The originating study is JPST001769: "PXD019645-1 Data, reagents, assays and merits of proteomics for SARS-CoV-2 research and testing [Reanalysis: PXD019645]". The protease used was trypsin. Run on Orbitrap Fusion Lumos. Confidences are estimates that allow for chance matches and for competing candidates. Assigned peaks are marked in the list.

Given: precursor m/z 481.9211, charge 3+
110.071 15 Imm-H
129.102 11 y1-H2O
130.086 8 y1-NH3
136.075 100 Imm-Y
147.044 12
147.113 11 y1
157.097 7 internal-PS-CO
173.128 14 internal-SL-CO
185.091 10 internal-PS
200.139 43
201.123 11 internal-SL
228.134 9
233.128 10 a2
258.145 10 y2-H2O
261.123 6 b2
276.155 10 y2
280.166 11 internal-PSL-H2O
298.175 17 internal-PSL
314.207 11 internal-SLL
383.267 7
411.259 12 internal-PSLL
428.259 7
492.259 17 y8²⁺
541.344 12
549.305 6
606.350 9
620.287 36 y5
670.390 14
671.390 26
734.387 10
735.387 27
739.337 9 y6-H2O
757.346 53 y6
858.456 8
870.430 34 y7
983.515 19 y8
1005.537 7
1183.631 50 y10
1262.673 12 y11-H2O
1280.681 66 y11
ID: YPSLLLHSQEEK
Confidence in the match: very strong, 99%
Molecular formula: C65H102N16O21; Error: +0.6 ppm; Intensity explained: 74%; Cleavages seen: 8 of 11; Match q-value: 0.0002; Order taken from the database: S3-L4, S8-E10